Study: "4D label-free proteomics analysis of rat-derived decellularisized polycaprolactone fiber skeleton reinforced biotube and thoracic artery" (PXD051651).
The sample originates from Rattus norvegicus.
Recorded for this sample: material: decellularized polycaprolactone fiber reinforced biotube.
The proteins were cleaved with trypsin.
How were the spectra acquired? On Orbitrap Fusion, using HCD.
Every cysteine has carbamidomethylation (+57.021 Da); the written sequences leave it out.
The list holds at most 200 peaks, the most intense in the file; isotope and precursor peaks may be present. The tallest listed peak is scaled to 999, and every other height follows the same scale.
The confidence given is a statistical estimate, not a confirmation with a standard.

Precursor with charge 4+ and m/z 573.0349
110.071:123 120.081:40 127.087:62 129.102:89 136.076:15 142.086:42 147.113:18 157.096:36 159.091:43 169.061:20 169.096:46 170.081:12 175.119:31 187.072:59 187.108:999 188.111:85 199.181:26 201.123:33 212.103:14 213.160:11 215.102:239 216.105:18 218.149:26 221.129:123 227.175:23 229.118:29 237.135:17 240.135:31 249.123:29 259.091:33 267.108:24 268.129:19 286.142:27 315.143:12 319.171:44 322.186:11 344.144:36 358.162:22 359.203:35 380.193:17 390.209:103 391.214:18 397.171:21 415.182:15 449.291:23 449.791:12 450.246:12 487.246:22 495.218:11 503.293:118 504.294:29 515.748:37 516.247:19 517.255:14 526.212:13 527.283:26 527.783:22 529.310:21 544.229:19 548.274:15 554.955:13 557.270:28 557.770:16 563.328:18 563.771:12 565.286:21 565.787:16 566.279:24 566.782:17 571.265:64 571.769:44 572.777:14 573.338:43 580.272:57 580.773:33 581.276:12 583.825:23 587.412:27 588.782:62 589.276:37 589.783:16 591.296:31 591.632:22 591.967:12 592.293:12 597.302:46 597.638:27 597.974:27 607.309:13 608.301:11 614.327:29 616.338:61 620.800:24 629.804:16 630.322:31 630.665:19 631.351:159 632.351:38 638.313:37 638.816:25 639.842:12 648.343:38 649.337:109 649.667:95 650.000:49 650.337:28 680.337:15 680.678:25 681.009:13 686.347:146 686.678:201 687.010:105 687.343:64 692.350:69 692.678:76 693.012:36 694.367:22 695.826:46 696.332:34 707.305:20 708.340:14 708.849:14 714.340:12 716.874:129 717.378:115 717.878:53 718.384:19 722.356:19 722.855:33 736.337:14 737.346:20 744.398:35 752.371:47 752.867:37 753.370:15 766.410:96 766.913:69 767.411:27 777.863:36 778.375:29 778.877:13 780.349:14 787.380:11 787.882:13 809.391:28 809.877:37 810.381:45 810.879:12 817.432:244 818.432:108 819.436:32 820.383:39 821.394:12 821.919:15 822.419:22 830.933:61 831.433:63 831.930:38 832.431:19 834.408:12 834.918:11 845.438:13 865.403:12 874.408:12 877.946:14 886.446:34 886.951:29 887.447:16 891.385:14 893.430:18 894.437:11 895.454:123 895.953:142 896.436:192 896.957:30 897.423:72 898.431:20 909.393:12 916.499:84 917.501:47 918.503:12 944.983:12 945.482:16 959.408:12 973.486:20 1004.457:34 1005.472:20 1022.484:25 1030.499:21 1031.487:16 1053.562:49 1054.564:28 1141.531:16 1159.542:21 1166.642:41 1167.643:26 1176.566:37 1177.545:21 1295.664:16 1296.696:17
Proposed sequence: DVEGVEEVHELHVWQLAGSR
Match probability: 99%
Other contenders: -
Mods: none
Chemical formula: C100H153N29O33
Theoretical neutral mass: 2288.1186 Da
Intensity explained: 58%
Bond coverage: 17 of 19
Protein: Proton-coupled zinc antiporter SLC30A1 (Slc30a1, Q62720)
Location: 361-380
Taxon: Rattus norvegicus
Precursor neutral mass: 2288.110 Da
Residues the ladder does not order: D1-V2, G18-S19
Interpreted peaks: 175.119 = y1 | 319.171 = y3 | 390.209 = y4 | 503.293 = y5 | 631.351 = y6 | 817.432 = y7 | 916.499 = y8 | 1053.562 = y9 | 527.283 = y9^2 | 1166.642 = y10 | 583.825 = y10^2 | 648.343 = y11^2 | 716.874 = y12^2 | 766.410 = y13^2 | 830.933 = y14^2 | 895.454 = y15^2 | 597.302 = y15^3 | 944.983 = y16^2 | 630.322 = y16^3 | 973.486 = y17^2 | 649.337 = y17^3 | 692.350 = y18^3 | 215.102 = b2 | 344.144 = b3 | 614.327 = y6-NH3 | 450.246 = y8-NH3^2 | 639.842 = y11-NH3^2 | 821.919 = y14-H2O^2 | 822.419 = y14-NH3^2 | 886.446 = y15-H2O^2 | 187.108 = a2 | 129.102 = internal-GV-CO | 157.096 = internal-GV | 169.061 = internal-EG-H2O | 187.072 = internal-EG | 201.123 = internal-VE-CO | 229.118 = internal-VE | 237.135 = internal-VH | 259.091 = internal-EE | 267.108 = internal-HE | 315.143 = internal-WQ | 358.162 = internal-VEE | 380.193 = internal-HEL | 415.182 = internal-EGVE | 495.218 = internal-EEVH | 517.255 = internal-HELH | 110.071 = Imm-H | 159.091 = Imm-W | 188.111 = a2 iso1 | 216.105 = b2 iso1 | 391.214 = y4 iso1 | 504.294 = y5 iso1 | 527.783 = y9^2 iso1 | 597.638 = y15^3 iso1 | 597.974 = y15^3 iso2 | 632.351 = y6 iso1 | 649.667 = y17^3 iso1 | 650.000 = y17^3 iso2 | 650.337 = y17^3 iso3 | 692.678 = y18^3 iso1 | 693.012 = y18^3 iso2 | 717.378 = y12^2 iso1 | 717.878 = y12^2 iso2 | 718.384 = y12^2 iso3 | 766.913 = y13^2 iso1 | 767.411 = y13^2 iso2 | 818.432 = y7 iso1 | 819.436 = y7 iso2 | 831.433 = y14^2 iso1 | 831.930 = y14^2 iso2 | 832.431 = y14^2 iso3 | 886.951 = y15-H2O^2 iso1 | 887.447 = y15-H2O^2 iso2 | 895.953 = y15^2 iso1 | 917.501 = y8 iso1 | 918.503 = y8 iso2 | 945.482 = y16^2 iso1 | 1054.564 = y9 iso1 | 1167.643 = y10 iso1